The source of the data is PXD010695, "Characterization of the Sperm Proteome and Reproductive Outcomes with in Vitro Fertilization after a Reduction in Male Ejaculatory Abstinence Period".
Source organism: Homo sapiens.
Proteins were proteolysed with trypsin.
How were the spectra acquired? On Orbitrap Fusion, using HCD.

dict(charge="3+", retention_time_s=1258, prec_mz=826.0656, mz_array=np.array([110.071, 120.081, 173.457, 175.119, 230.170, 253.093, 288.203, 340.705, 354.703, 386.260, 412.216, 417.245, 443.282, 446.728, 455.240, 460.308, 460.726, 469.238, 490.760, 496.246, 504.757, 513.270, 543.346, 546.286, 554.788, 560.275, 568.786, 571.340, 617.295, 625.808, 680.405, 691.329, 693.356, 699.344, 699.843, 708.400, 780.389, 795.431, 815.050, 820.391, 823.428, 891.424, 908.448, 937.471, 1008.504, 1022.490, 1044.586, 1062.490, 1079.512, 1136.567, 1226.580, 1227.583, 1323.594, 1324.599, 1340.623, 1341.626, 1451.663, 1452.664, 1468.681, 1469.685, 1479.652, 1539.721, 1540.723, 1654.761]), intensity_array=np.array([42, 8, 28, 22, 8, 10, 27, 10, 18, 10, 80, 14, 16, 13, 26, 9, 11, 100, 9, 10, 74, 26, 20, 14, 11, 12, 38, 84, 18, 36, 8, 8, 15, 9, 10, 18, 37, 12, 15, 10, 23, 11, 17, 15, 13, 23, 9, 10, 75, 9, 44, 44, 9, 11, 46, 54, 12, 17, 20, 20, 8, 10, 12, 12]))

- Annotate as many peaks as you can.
  imm. H (110.07); imm. F (120.08); y(1) (175.12); tag ion (230.17); int(HD) (253.09); y(2) (288.20); b(5)²⁺ (354.70); b(2) (386.26); b(6)²⁺ (412.22); y(3) (417.25); b(3) (443.28); b(7)-NH3²⁺ (460.73); b(7)²⁺ (469.24); b(8)-NH3²⁺ (496.25); b(8)²⁺ (504.76); a(4) (543.35); y(4) (546.29); b(9)-NH3²⁺ (560.28); b(9)²⁺ (568.79); b(4) (571.34); b(10)-NH3²⁺ (617.30); b(10)²⁺ (625.81); a(5) (680.41); y(5) (693.36); b(11)²⁺ (699.34); b(11)²⁺+i (699.84); b(5) (708.40); y(6) (780.39); a(6) (795.43); prec-NH3³⁺ (820.39); b(6) (823.43); y(7)-NH3 (891.42); y(7) (908.45); b(7) (937.47); b(8) (1008.50); y(8) (1022.49); y(9)-NH3 (1062.49); y(9) (1079.51); b(9) (1136.57); y(10) (1226.58); y(10)+i (1227.58); y(11)-NH3 (1323.59); y(11)-NH3+i (1324.60); y(11) (1340.62); y(11)+i (1341.63); y(12)-NH3 (1451.66); y(12)-NH3+i (1452.66); y(12) (1468.68); y(12)+i (1469.69); y(13) (1539.72); y(13)+i (1540.72)

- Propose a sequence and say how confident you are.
  * [+229.1629]-GVGQHDNAQNFGNQSFEELR: almost certain

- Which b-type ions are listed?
  b2, b3, b4, b5, b6, b7, b8, b9, b10 and b11.